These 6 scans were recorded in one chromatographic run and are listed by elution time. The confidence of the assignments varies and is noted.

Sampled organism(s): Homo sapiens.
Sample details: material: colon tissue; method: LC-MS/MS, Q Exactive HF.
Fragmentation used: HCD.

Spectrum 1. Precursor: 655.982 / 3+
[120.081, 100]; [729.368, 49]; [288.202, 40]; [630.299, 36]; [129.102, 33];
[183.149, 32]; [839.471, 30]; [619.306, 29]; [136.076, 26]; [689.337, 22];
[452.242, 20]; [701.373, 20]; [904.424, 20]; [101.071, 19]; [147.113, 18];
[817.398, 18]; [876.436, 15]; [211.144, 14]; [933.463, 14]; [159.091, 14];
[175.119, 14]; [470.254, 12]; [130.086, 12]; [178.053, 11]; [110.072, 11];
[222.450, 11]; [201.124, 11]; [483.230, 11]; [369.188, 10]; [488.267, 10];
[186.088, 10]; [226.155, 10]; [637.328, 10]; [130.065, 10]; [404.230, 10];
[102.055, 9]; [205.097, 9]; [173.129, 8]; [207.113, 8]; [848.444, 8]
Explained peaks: imm(F) 120.081, b6 729.368, b5 630.299, y1-H2O 129.102, y6 689.337, a6 701.373, y9 904.424, imm(Q) 101.071, y1 147.113, y8 817.398, b7 876.436, b8 933.463, imm(W) 159.091, y1-NH3 130.086, y2-NH3 201.124, b4 483.230, b3 369.188, internal-GQ 186.088, y3 404.230, internal-FG 205.097, a7 848.444
Proposed sequence: RPDNFVFGQSGAGNNWAK as its M+1 isotope
How sure: probable, 85%
Lower-ranked matches: anything else (unlikely, 15%)
Chemical formula: C87H125N27O26
Theoretical neutral mass: 1963.9289 Da
Matched intensity: 59%
Cleavages seen: 11 of 17
Neutral mass: 1964.924 Da (M+1 peak)

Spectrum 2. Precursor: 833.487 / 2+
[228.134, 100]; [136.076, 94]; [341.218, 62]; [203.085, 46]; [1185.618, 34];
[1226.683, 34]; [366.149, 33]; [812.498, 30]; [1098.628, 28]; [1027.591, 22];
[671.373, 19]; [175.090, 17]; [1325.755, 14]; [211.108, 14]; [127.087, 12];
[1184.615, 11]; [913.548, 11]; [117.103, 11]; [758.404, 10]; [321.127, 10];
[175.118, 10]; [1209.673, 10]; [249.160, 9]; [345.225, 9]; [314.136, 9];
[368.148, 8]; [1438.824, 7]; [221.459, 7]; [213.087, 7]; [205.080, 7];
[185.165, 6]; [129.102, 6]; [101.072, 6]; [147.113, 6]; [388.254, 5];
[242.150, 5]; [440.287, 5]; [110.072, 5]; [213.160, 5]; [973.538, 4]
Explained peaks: b2 228.134, b3 341.218, y12 1226.683, y8 812.498, y11 1098.628, y10 1027.591, y13 1325.755, b2-NH3 211.108, y9 913.548, y1 175.118, y3 345.225, internal-LV-CO 185.165, imm(Q) 101.072, internal-QL 242.150, b4 440.287, internal-LV 213.160
Proposed sequence: VQLVQANTPASLVGLR
How sure: confident, 99%
Chemical formula: C73H128N22O22
Theoretical neutral mass: 1664.9574 Da
Matched intensity: 48%
Cleavages seen: 9 of 15
Protein: Syntenin-2 (SDCBP2, Q9H190)
Neutral mass: 1664.959 Da

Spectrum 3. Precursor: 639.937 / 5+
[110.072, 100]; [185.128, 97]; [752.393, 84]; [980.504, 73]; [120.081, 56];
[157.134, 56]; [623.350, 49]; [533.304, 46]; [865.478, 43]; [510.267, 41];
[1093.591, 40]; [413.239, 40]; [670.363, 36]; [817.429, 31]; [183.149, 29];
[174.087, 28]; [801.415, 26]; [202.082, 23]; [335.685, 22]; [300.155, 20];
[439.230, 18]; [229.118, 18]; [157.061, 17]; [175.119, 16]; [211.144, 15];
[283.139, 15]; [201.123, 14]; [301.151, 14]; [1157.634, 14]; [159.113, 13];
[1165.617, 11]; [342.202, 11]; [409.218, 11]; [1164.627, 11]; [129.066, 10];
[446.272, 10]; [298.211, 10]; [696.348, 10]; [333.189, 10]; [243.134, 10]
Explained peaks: imm(H) 110.072, imm(F) 120.081, y5 533.304, y6 670.363, y7 817.429, a2 174.087, y15++ 801.415, b2 202.082, y6++ 335.685, internal-IEG 300.155, y1 175.119, b3-H2O 283.139, b3 301.151, y7++ 409.218, y4 446.272, y13++ 696.348, y3 333.189
Proposed sequence: NSVQSSERPLFLVHPIEGSTTVFHSLASR
How sure: probable, 90%
Chemical formula: C141H223N41O44
Theoretical neutral mass: 3194.6473 Da
Matched intensity: 40%
Cleavages seen: 10 of 28
Protein: Fatty acid synthase (FASN, P49327)
Neutral mass: 3194.649 Da
Likely co-fragmented peptide: LALDIEIATYR, charge 2, m/z 639.36; its peaks: b2 185.128, b3 298.211, b4 413.239, y3 439.230, y4 510.267, y5 623.350, y6 752.393, y7 865.478, y8 980.504, y9 1093.591, y10 1164.627

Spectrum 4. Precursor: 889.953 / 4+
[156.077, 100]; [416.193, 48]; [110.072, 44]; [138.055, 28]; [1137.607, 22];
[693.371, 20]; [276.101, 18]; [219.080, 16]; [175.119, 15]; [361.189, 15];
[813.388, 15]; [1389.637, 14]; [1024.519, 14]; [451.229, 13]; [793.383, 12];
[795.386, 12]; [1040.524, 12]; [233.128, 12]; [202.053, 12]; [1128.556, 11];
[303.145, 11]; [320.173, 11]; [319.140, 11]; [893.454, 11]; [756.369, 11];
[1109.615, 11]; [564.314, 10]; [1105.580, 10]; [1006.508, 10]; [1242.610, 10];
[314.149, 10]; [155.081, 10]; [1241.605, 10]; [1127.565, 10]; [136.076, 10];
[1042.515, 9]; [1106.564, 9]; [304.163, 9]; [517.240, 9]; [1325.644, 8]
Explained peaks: y1 156.077, y3 416.193, imm(H) 110.072, b9 1137.607, b5 693.371, y8 813.388, b8 1024.519, y8-H2O 795.386, b17-NH3++ 1040.524, b2-NH3 303.145, b2 320.173, y2 319.140, y7 756.369, a9 1109.615, b18++ 1105.580, b8-H2O 1006.508, internal-GP 155.081, imm(Y) 136.076, y4 517.240
Proposed sequence: YRPLYPFSLPYSDFPRPLPHATQGPAATPYH
How sure: probable, 90%
Chemical formula: C170H238N42O43
Theoretical neutral mass: 3555.7728 Da
Matched intensity: 60%
Cleavages seen: 11 of 30
Protein: Large ribosomal subunit protein uL4m (MRPL4, Q9BYD3)
Neutral mass: 3555.783 Da

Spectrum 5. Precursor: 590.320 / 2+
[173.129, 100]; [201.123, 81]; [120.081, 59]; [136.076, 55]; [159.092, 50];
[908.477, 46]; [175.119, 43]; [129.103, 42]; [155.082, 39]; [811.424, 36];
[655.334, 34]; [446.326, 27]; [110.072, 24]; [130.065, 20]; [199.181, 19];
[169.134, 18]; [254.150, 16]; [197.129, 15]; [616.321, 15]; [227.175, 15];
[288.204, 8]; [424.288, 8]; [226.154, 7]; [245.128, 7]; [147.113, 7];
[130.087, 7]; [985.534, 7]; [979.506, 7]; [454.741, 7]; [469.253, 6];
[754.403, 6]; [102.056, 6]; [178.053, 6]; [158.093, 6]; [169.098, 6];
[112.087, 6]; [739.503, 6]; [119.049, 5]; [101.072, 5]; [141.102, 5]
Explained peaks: a2 173.129, b2 201.123, imm(F) 120.081, imm(W) 159.092, y7 908.477, y1 175.119, internal-PG 155.082, y6 811.424, y4 655.334, b3-H2O 254.150, y8 979.506, y7++ 454.741, y3 469.253, y5 754.403, y1-NH3 158.093, internal-AP 169.098, imm(R-NH3) 112.087, internal-AP-CO 141.102
Proposed sequence: SLAPGVWFFR
How sure: confident, 99%
Chemical formula: C59H82N14O12
Theoretical neutral mass: 1178.6237 Da
Matched intensity: 63%
Cleavages seen: 7 of 9
Protein: Glucose-6-phosphate exchanger SLC37A2 (SLC37A2, Q8TED4)
Neutral mass: 1178.625 Da

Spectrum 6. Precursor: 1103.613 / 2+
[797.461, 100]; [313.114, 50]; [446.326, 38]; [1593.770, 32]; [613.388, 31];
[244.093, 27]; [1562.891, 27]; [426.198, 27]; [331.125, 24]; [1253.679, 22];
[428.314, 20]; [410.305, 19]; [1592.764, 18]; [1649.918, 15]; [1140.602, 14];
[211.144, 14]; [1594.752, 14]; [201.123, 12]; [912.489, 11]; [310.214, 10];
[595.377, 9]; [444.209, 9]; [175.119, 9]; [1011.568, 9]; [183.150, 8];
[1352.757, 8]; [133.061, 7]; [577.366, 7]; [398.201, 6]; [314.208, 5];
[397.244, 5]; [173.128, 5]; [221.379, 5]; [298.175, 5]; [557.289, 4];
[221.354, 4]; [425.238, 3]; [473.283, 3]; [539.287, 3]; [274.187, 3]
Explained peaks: y7 797.461, b3-H2O 313.114, b2 244.093, y14 1562.891, b4-H2O 426.198, b3 331.125, y11 1253.679, y15 1649.918, y10 1140.602, internal-PL 211.144, internal-SL 201.123, y8 912.489, internal-PLV 310.214, b4 444.209, y1 175.119, internal-PL-CO 183.150, y12 1352.757, internal-SLL 314.208, internal-SPLV 397.244, internal-SL-CO 173.128, internal-LSP 298.175, b5 557.289, y4 473.283, b5-H2O 539.287, y2 274.187
Proposed sequence: N(deam)QSLLSPLVLEVDPNIQAVR
How sure: likely, 75%
Lower-ranked matches: NQ(deam)SLLSPLVLEVDPNIQAVR (unlikely, 20%)
The peaks do not settle the modification site.
Protein: Keratin, type II cytoskeletal 8 (KRT8, P05787)
Neutral mass: 2205.211 Da